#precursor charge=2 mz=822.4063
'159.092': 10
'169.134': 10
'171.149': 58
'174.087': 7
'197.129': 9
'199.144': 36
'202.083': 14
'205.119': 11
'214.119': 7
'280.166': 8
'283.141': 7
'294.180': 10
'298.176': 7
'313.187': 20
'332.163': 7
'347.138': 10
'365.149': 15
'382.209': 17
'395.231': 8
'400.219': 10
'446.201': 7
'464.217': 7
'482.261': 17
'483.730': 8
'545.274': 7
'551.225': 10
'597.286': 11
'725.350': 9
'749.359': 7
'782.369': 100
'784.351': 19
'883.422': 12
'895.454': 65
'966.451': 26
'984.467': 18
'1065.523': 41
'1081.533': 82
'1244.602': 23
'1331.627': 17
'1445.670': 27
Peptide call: VVNSYWIGQDSTFK
Confidence in the match: secure, 99%
Formula: C76H110N18O23 | Theoretical neutral mass: 1642.7991 Da | Precursor mass error: -0.7 ppm | Intensity explained: 76% | Bond coverage: 11 of 13
Peak assignments: 159.092 -> immonium W, 171.149 -> a2, 174.087 -> internal-NS-CO, 199.144 -> b2, 202.083 -> internal-NS, 214.119 -> internal-VN, 294.180 -> y2, 313.187 -> b3, 347.138 -> internal-NSY-H2O, 365.149 -> internal-NSY, 382.209 -> b4-H2O, 395.231 -> y3, 400.219 -> b4, 464.217 -> internal-VNSY, 482.261 -> y4, 545.274 -> b5-H2O, 551.225 -> internal-NSYW, 597.286 -> y5, 725.350 -> y6, 749.359 -> b6, 782.369 -> y7, 895.454 -> y8, 1081.533 -> y9, 1244.602 -> y10, 1331.627 -> y11, 1445.670 -> y12

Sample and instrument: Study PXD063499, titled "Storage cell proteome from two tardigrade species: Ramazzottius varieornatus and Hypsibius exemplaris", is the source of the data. Species in the dataset: Ramazzottius varieornatus and Hypsibius exemplaris. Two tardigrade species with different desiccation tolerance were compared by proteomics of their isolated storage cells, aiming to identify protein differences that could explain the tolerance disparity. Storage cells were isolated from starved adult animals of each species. Recorded for this sample: material: storage cells; treatment: starved 48 h. Cleavage enzyme: trypsin. Run on Orbitrap Exploris 480, fragmented with HCD.